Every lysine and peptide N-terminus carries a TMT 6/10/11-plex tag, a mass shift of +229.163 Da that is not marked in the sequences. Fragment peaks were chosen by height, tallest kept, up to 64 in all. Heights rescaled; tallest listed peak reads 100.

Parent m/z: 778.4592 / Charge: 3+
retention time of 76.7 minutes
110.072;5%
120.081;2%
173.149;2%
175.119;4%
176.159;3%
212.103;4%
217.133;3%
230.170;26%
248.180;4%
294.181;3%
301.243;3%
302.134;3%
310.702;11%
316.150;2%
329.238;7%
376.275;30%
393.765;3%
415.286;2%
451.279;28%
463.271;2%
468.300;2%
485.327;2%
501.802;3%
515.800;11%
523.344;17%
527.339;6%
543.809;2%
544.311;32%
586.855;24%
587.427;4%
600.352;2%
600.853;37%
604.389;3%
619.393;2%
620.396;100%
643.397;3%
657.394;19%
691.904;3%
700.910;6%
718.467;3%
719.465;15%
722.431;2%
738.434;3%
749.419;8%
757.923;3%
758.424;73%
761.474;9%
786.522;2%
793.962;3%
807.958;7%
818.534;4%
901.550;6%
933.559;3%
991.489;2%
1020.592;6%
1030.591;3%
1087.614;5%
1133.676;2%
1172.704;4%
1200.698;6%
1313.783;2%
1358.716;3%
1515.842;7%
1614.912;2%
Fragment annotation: [(620.396, "y3"), (758.424, "b10^2"), (600.853, "b7^2"), (544.311, "b6^2"), (376.275, "y1"), (451.279, "b4^2"), (230.170, "tag ion"), (657.394, "b8^2"), (523.344, "y2"), (719.465, "y4"), (515.800, "b5^2"), (310.702, "y3^2"), (749.419, "b10-H2O^2"), (1515.842, "b10"), (807.958, "b11^2"), (1020.592, "y7"), (901.550, "b4"), (700.910, "b9^2"), (1200.698, "b7"), (1087.614, "b6"), (587.427, "b1"), (1172.704, "a7"), (818.534, "y5"), (302.134, "internal SDV"), (933.559, "y6"), (1030.591, "b5"), (691.904, "b9-H2O^2"), (393.765, "b3^2"), (316.150, "internal LSD"), (120.081, "F immonium"), (1133.676, "y8"), (1313.783, "b8"), (786.522, "b3"), (1614.912, "b11")]
First choice: KAQDEGLLSDVVPFK (0.99)
Modified residues: only the fixed ones; Elemental formula: C98[13C]12H180N21[15N]3O30; Calculated mass: 2332.3611 Da; Precursor error: -2.3 ppm; Measured neutral mass: 2332.356 Da

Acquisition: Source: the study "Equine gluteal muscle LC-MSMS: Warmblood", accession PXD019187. The biological material was derived from Equus caballus. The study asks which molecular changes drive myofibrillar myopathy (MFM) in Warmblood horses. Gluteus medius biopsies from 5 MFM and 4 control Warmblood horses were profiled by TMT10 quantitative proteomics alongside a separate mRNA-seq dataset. The protein sample was treated with trypsin for digestion. Instrument for these spectra: Q Exactive HF.